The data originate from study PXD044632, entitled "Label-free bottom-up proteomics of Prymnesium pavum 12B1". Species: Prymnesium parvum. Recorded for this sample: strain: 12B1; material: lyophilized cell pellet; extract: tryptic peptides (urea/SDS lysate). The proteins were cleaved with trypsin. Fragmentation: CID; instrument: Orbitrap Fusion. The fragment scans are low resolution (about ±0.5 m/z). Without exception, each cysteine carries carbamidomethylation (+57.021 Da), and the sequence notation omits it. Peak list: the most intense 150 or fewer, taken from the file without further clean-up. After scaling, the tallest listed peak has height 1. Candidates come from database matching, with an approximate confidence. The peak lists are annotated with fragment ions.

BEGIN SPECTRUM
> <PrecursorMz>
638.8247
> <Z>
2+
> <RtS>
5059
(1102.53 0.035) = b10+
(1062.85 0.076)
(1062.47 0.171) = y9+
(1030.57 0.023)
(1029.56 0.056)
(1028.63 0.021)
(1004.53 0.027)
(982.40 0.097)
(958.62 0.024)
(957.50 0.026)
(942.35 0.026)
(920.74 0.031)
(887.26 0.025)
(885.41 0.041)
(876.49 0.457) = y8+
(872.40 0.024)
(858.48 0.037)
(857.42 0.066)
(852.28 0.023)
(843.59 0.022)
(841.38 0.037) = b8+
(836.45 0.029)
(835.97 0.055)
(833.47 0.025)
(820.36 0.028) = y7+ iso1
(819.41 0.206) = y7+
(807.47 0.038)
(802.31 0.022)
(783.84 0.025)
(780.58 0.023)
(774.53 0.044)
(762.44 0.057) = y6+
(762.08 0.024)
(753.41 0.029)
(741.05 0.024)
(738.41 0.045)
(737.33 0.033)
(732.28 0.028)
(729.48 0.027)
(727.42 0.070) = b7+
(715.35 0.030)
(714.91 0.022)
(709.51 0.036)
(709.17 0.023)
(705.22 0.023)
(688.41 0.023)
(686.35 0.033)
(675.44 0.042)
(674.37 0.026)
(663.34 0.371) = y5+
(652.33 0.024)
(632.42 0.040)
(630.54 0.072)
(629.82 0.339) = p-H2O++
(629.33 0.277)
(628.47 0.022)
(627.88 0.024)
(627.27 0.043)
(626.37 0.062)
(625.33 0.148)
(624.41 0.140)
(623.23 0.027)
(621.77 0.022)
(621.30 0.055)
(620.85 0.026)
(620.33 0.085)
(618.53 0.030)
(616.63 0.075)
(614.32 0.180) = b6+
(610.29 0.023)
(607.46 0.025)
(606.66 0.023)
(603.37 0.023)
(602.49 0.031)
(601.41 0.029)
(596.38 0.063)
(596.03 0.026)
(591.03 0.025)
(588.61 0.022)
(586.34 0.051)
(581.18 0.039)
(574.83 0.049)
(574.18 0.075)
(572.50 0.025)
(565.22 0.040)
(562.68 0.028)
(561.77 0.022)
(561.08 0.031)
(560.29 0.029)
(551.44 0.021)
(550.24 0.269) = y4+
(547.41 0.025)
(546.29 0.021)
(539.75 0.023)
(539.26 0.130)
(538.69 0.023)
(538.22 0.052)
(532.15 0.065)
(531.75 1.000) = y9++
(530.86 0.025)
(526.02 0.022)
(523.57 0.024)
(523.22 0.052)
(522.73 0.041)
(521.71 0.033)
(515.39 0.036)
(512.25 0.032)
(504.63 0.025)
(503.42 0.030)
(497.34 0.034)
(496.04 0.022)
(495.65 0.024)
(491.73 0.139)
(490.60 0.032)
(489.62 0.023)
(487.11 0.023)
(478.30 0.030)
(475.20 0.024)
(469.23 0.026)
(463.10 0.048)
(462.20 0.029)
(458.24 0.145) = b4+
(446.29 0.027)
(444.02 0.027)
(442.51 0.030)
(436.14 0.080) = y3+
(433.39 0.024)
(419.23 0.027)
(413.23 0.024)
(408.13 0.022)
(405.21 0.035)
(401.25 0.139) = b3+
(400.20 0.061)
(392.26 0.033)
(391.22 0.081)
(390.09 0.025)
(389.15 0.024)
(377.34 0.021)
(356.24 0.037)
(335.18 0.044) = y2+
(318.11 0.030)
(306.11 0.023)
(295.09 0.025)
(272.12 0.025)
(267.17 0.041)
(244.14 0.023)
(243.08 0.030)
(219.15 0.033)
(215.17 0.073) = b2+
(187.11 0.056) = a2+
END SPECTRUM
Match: TLWGGVINTCR
Confidence: very strong
Other contenders: none found
Modifications: only the fixed ones; Elemental formula: C55H89N17O16S; Calculated mass: 1275.6394 Da; Intensity explained: 42%; Cleavages seen: 9 of 10; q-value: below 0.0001; Protein's organism: Prymnesium parvum; Neutral mass: 1275.635 Da; Residues the ladder does not order: T1-L2